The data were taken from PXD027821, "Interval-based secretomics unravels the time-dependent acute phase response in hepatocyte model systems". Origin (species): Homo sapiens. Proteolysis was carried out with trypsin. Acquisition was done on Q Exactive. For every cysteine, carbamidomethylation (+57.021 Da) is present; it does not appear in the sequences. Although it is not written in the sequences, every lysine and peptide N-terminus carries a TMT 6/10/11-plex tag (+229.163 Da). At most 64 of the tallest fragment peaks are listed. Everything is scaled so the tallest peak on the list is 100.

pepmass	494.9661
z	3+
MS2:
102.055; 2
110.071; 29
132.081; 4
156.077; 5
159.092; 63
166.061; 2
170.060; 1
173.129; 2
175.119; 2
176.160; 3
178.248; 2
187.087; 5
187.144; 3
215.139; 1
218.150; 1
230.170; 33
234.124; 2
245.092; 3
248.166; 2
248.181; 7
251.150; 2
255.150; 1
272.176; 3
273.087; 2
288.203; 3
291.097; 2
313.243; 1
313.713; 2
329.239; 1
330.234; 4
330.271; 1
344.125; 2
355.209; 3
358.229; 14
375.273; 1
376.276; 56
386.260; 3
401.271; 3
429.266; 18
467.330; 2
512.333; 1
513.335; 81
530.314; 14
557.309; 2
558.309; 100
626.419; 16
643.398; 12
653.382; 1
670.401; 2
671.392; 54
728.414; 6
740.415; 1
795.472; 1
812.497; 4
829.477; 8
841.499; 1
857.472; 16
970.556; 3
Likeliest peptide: QAEIWLHK (very strong)
Mods: only the fixed ones
Molecular formula: C64[13C]8H113N15[15N]2O16
Theoretical neutral mass: 1481.8760 Da
Share of listed intensity explained: 87%
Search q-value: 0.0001
Species: Homo sapiens
Measured neutral mass: 1481.876 Da
Residues whose order the peaks leave open: none
Peak identities: 102.055: E immonium, 110.071: H immonium, 159.092: W immonium, 230.170: intact tag, 251.150: internal LH, 313.713: y3^2+, 330.234: a1, 358.229: b1, 376.276: y1, 401.271: a2, 429.266: b2, 513.335: y2, 530.314: a3, 558.309: b3, 626.419: y3, 643.398: a4, 653.382: b4-H2O, 671.392: b4, 795.472: y4-NH3, 812.497: y4, 829.477: a5, 857.472: b5, 970.556: b6